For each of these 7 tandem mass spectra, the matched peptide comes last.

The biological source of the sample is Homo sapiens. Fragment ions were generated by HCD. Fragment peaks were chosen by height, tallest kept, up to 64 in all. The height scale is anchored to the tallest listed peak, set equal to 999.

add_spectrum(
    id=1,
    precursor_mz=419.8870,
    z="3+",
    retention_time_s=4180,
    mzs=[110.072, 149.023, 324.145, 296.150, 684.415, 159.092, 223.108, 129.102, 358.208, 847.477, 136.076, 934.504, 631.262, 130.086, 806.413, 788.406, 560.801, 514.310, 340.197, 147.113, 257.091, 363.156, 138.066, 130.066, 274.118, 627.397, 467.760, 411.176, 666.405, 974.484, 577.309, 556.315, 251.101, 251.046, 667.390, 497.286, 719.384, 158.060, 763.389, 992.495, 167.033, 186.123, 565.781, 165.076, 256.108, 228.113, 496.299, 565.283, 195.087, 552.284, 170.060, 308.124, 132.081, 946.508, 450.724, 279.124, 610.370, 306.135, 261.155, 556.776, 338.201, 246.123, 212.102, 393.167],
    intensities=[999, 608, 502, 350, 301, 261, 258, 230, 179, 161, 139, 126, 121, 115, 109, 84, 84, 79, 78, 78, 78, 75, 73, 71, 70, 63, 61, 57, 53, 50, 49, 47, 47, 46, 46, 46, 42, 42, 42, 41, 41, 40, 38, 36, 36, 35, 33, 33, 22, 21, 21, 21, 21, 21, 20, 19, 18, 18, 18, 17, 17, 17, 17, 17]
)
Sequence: HWSYGLRPGGK
Estimated confidence: 99%
Molecular formula: C58H84N18O14
Protein: Progonadoliberin-1 (GNRH1, P01148)
What each peak is:
imm(H)	110.072
y1-H2O+	129.102
y1-NH3+	130.086
imm(Y)	136.076
y1+	147.113
imm(W)	159.092
y2-H2O+	186.123
int(PGG)	212.102
int(SY-CO)	223.108
int(WS-CO)	246.123
int(SY)	251.101
int(WS-H2O)	256.108
y3+	261.155
int(WS)	274.118
a2+	296.150
b2-H2O+	306.135
int(SYG)	308.124
b2+	324.145
y4-H2O+	340.197
y4+	358.208
b3-H2O+	393.167
b3+	411.176
b7++	450.724
y9++	467.760
y5-NH3+	497.286
y5+	514.310
y10-NH3++	552.284
y10++	560.801
y6-NH3+	610.370
y6+	627.397
b5+	631.262
y7-NH3+	667.390
y7+	684.415
y8+	847.477
y9+	934.504

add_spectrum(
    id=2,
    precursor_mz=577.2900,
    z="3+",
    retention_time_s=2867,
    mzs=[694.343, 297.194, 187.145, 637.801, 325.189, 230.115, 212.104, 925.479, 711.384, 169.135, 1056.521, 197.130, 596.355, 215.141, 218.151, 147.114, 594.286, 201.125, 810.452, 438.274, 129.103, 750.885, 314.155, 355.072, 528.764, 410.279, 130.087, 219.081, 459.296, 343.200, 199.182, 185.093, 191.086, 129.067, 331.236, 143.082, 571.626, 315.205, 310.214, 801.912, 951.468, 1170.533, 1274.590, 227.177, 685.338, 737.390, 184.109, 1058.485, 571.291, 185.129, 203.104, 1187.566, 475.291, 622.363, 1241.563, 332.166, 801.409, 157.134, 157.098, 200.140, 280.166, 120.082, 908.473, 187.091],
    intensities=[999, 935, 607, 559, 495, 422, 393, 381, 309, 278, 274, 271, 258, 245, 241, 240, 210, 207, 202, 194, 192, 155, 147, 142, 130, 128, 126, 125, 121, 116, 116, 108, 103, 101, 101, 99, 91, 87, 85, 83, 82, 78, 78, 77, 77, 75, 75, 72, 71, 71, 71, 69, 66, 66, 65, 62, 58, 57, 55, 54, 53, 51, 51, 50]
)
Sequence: GATILSMMDVDHQIAK
Estimated confidence: 90%
Molecular formula: C73H124N20O24S2
Protein: T-complex protein 1 subunit epsilon (CCT5, P48643)
What each peak is:
b2+	129.067
y1-H2O+	129.103
y1-NH3+	130.087
y1+	147.114
int(IA-CO)	157.134
int(IA)	185.129
int(TI-CO)	187.145
int(SM-CO)	191.086
int(TI-H2O)	197.130
int(IL-CO)	199.182
y2-H2O+	200.140
y2-NH3+	201.125
b3-H2O+	212.104
int(TI)	215.141
y2+	218.151
int(SM)	219.081
int(IL)	227.177
b3+	230.115
int(LSM-H2O)	314.155
a4+	315.205
b4-H2O+	325.189
y3+	331.236
int(LSM)	332.166
b4+	343.200
b5-H2O+	438.274
y4+	459.296
y9++	528.764
prec-H2O+++	571.291
prec-H2O+++ isotope	571.626
y10++	594.286
y5+	596.355
y11++	637.801
y12-H2O++	685.338
y12++	694.343
y6+	711.384
y13++	750.885
y14++	801.409
y14++ isotope	801.912
y7+	810.452
y8+	925.479
y9+	1056.521
y10-NH3+	1170.533
y10+	1187.566
y11+	1274.590

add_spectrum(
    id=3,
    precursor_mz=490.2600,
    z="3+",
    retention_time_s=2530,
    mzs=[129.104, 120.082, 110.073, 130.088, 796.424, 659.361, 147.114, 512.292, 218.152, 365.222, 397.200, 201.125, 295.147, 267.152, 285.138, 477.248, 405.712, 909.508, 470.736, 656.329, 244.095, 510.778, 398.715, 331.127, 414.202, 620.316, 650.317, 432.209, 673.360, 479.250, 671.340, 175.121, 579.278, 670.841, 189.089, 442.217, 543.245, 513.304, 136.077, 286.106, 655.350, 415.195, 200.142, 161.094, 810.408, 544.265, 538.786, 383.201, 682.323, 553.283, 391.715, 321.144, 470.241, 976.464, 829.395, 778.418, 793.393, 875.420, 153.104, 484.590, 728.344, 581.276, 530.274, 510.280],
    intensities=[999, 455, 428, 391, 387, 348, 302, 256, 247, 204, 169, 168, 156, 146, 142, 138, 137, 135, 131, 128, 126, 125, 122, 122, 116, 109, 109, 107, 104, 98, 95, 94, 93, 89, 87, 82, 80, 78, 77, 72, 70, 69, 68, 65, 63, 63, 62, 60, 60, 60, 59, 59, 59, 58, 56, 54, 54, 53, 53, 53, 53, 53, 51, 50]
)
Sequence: KTSDQIHFFFAK
Estimated confidence: 99%
Molecular formula: C70H101N17O18
Protein: Antithrombin-III (SERPINC1, P01008)
What each peak is:
imm(H)	110.073
imm(F)	120.082
y1-H2O+	129.104
y1-NH3+	130.088
y1+	147.114
int(TS-CO)	161.094
int(TS)	189.089
y2-H2O+	200.142
y2-NH3+	201.125
y2+	218.152
int(DQ)	244.095
int(FF-CO)	267.152
int(HF)	285.138
int(FF)	295.147
int(SDQ)	331.127
y3+	365.222
b7-NH3++	397.200
y6++	398.715
b7++	405.712
b4-H2O+	414.202
b4+	432.209
int(FFF)	442.217
b8-H2O++	470.241
b8-NH3++	470.736
b8++	479.250
prec-NH3+++	484.590
y8-NH3++	510.778
y4+	512.292
b5-NH3+	543.245
b9-NH3++	544.265
int(HFFF)	579.278
y10++	620.316
b6-H2O+	655.350
b6-NH3+	656.329
y5+	659.361
y11++	670.841
y11++ isotope	671.340
b6+	673.360
b7-NH3+	793.393
y6+	796.424
y7+	909.508

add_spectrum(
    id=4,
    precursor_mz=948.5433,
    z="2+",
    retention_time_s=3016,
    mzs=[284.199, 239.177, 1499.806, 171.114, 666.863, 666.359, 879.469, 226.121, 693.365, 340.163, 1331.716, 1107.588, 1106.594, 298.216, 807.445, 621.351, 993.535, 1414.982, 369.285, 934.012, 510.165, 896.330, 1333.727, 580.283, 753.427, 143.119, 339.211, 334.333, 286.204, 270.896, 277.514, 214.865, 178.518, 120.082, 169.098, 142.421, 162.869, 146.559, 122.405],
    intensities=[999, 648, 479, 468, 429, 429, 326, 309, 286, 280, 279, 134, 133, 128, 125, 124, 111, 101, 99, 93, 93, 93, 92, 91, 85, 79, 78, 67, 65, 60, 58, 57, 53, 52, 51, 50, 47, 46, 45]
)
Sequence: VAILPAPQNLSVLSTNMK
Estimated confidence: 90%
Molecular formula: C84H146N22O25S
Protein: Interleukin-20 receptor subunit beta (IL20RB, Q6UXL0)
What each peak is:
a2+	143.119
int(PA)	169.098
b2+	171.114
int(PQ)	226.121
b3+	284.199
int(AIL)	298.216
int(PQN)	340.163
y5+	580.283
y12++	666.359
y12++ isotope	666.863
y6+	693.365
y8+	879.469
y10+	1106.594
y10+ isotope	1107.588
y12+	1331.716
y14+	1499.806

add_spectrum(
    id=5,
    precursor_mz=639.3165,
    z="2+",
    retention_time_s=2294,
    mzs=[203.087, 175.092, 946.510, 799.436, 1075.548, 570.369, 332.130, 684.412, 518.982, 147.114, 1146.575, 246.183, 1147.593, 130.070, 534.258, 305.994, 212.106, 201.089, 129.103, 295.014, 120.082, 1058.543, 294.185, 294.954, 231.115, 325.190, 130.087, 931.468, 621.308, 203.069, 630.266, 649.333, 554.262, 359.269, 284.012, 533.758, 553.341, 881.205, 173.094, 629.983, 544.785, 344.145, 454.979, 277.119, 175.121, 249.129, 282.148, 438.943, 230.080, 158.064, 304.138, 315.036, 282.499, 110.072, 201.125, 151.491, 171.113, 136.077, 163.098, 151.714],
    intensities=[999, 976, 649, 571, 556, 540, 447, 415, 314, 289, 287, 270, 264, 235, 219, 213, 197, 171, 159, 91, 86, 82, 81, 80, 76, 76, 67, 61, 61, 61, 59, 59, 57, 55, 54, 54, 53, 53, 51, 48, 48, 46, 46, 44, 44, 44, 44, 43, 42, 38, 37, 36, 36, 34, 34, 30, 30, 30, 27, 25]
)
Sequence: MAEFDNPNIVK
Estimated confidence: 99%
Molecular formula: C56H88N14O18S
Protein: Muscle, skeletal receptor tyrosine-protein kinase (MUSK, O15146)
What each peak is:
imm(F)	120.082
y1-H2O+	129.103
y1-NH3+	130.087
y1+	147.114
int(AE-CO)	173.094
a2+	175.092
int(AE)	201.089
b2+	203.087
int(NP)	212.106
int(DN)	230.080
y2+	246.183
int(EF)	277.119
a3+	304.138
int(PNI)	325.190
b3+	332.130
y3+	359.269
y5-NH3+	553.341
y5+	570.369
y6+	684.412
y7+	799.436
y8+	946.510
y9-NH3+	1058.543
y9+	1075.548
y10+	1146.575

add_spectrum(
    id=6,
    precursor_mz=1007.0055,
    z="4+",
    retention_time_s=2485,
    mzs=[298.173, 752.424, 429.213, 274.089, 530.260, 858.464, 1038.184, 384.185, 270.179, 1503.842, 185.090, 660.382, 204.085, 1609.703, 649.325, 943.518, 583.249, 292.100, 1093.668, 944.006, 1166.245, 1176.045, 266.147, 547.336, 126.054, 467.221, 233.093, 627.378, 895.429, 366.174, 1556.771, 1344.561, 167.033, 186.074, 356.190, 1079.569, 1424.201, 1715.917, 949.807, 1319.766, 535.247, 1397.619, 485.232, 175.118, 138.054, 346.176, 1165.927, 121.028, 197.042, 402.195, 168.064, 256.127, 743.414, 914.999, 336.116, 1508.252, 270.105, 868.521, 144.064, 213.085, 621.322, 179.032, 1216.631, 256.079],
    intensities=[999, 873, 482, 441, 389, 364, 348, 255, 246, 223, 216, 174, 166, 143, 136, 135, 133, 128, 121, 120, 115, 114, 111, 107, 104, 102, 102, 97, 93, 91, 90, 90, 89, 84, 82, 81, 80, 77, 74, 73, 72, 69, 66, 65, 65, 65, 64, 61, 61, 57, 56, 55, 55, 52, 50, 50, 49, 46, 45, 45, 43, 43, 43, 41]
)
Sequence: [Acetyl]-AALMTPGTGAPPAPGDFSGEGSQGLPDPSPEPKQLPELIR
Estimated confidence: 90%
Molecular formula: C177H278N46O59S
Protein: Thymidine phosphorylase (TYMP, P19971)
What each peak is:
y1+	175.118
b2+	185.090
int(PD)	213.085
int(MT)	233.093
int(TPG)	256.127
int(APP)	266.147
int(PGD)	270.105
a3+	270.179
b3+	298.173
int(LMT)	346.176
int(PGTGA)	384.185
b4+	429.213
b5+	530.260
int(PPAPGD)	535.247
y9++	547.336
y5+	627.378
y11++	660.382
y13-H2O++	743.414
y13++	752.424
y15++	858.464
y7+	868.521
b10-H2O+	895.429
y16++	914.999
y17++	943.518
y27+++	949.807
y30+++	1038.184
y20++	1079.569
y9+	1093.668
y11+	1319.766
y27++	1424.201
y13+	1503.842
y29++	1508.252
y30++	1556.771
y15+	1715.917

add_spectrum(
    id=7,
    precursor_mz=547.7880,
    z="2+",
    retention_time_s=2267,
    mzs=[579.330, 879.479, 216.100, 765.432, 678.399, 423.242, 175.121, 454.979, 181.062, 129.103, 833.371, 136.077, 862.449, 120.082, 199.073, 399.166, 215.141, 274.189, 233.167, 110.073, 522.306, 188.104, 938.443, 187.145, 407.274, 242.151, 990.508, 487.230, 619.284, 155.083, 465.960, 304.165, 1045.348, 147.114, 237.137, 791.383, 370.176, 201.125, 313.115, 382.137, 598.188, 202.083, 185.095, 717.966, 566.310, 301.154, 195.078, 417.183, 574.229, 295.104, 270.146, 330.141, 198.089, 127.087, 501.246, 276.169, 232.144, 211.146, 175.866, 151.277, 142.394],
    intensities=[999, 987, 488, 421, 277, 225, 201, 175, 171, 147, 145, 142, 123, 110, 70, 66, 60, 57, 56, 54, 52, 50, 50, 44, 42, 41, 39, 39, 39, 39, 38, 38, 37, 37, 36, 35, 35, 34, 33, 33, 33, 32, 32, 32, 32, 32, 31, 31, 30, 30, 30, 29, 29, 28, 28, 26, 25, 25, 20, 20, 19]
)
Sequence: SQNSVGVFTR
Estimated confidence: 99%
Molecular formula: C46H75N15O16
Protein: Spermine oxidase (SMOX, Q9NWM0)
What each peak is:
imm(F)	120.082
y1+	175.121
a2+	188.104
b2-H2O+	198.089
b2-NH3+	199.073
int(NS)	202.083
b2+	216.100
y2+	276.169
int(NSV)	301.154
b3-NH3+	313.115
b3+	330.141
b4-H2O+	399.166
y3+	423.242
y4+	522.306
y5+	579.330
y6+	678.399
y7+	765.432
y8-NH3+	862.449
y8+	879.479
y9-NH3+	990.508